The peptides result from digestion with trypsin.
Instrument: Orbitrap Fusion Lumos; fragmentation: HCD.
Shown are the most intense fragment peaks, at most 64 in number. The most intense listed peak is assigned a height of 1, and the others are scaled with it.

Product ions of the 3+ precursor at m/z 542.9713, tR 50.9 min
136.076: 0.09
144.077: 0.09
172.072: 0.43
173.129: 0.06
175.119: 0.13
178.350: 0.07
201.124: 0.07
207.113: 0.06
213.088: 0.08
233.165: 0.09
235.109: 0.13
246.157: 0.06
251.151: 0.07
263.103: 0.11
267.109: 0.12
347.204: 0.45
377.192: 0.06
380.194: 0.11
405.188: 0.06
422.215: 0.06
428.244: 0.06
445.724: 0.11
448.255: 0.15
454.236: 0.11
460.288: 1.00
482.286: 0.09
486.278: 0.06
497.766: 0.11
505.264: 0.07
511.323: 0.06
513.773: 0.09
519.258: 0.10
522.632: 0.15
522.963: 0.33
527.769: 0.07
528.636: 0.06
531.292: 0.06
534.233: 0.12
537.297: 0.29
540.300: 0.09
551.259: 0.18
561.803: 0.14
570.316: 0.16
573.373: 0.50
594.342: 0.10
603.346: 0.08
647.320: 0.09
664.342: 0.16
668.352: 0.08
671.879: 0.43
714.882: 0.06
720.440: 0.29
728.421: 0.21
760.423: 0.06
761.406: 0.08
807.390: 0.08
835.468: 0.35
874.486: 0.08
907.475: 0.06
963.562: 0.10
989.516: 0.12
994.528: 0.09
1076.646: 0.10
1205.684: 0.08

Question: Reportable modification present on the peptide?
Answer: Yes, list carbamylation on the N-terminus.

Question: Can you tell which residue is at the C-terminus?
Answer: Arginine, R.

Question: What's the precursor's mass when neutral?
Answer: 1625.892 Da [(m/z − 1.00728) × 3].

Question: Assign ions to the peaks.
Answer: a1 144.077; b1 172.072; y1 175.119; DF-CO internal 235.109; y2 246.157; IH internal 251.151; DF internal 263.103; HE internal 267.109; y3 347.204; IHE internal 380.194; b3-NH3 405.188; b3 422.215; b7-NH3++ 445.724; y11+++ 448.255; b7++ 454.236; y4 460.288; y8++ 482.286; b8-NH3++ 519.258; b8++ 527.769; b4-NH3 534.233; parent-NH3+++ 537.297; b4 551.259; y5 573.373; y10-H2O++ 594.342; y10++ 603.346; b5-NH3 647.320; b5 664.342; y11++ 671.879; y6 720.440; y12++ 728.421; y7 835.468; y8 963.562; y9 1076.646; y10 1205.684

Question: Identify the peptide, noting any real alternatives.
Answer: [+43.0058]-QIHEIKDFLLTAR
Probability: 85%
Also possible: -